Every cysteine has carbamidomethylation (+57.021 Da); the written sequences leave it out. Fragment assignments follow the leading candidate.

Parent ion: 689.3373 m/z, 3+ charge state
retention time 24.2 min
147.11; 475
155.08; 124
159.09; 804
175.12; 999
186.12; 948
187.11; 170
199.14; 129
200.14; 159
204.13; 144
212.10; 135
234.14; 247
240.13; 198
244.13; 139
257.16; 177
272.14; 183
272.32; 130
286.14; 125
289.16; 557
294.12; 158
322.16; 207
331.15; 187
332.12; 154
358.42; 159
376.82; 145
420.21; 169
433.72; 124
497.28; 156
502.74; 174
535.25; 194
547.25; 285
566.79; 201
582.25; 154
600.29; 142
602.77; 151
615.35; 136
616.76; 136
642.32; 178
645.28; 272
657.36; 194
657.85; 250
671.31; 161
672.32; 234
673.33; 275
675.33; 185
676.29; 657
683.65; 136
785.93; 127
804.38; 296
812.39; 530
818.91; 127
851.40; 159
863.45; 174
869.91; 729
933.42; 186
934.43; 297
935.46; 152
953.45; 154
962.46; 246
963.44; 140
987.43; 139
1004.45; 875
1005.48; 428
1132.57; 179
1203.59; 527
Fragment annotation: 159.09 [W immonium] | 175.12 [y1] | 186.12 [GK internal] | 200.14 [AK internal] | 244.13 [KD internal] | 272.14 [y2-NH3] | 289.16 [y2] | 502.74 [y8 2+] | 547.25 [y4] | 566.79 [y9 2+] | 676.29 [y5] | 683.65 [prec-NH3 3+] | 804.38 [y6] | 812.39 [y13 2+] | 869.91 [y14 2+] | 933.42 [y7] | 934.43 [b8] | 953.45 [y16-H2O 2+] | 962.46 [y16 2+] | 987.43 [y8-NH3] | 1004.45 [y8] | 1132.57 [y9] | 1203.59 [y10]
Hits:
- (carb)-VGKDSFWAKAEKEEENR, probability 0.99
Formula: C89H136N26O31 | Monoisotopic mass: 2064.9865 Da | Explained intensity: 56% | Bonds covered: 12 of 16 | From protein: Drebrin-like protein (DBNL, Q9UJU6) | Species: Homo sapiens | Neutral mass: 2064.990 Da | Order not shown by the fragments: G2-K3, S5-W7

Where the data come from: Sample species: Homo sapiens. Conditions of this sample: material: lung tissue; clinical group: lung squamous cell carcinoma tumor; method: label-free LC-MS/MS, Q Exactive, basic reversed-phase fractionation; fraction: bRPLC fraction 09. Digestion: trypsin. Dissociation method: HCD.